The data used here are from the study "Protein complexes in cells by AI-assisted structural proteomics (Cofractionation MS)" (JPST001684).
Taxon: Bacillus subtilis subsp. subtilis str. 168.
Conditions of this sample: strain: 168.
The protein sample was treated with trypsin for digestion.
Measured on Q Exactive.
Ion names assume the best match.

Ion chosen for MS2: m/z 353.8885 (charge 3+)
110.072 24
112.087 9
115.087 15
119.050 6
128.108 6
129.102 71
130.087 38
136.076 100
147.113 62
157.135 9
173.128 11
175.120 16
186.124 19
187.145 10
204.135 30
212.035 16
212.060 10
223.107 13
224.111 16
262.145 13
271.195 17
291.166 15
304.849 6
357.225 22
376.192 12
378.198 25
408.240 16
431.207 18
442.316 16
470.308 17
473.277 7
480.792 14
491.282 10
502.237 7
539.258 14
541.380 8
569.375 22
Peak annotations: {"147.113": "y1 +K", "204.135": "y2 +G", "291.166": "y3 +S", "378.198": "y4 +S", "491.282": "y5 +L", "480.792": "y9^2+", "357.225": "b3 +VTR", "470.308": "b4 +L", "569.375": "b5 +V", "129.102": "y1-H2O", "130.087": "y1-NH3", "186.124": "y2-H2O", "173.128": "a2", "442.316": "a4", "541.380": "a5", "112.087": "R-NH3 immonium"}
Potential peptides: {"VTRLVLSSGK": "99%"}
Formula: C46H86N14O14; Calculated monoisotopic mass: 1058.6448 Da; Error: -1.1 ppm; Bonds covered: 8 of 9; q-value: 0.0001; Organism: Bacillus subtilis; Precursor neutral mass: 1058.644 Da; Residues whose order the peaks leave open: T2-R3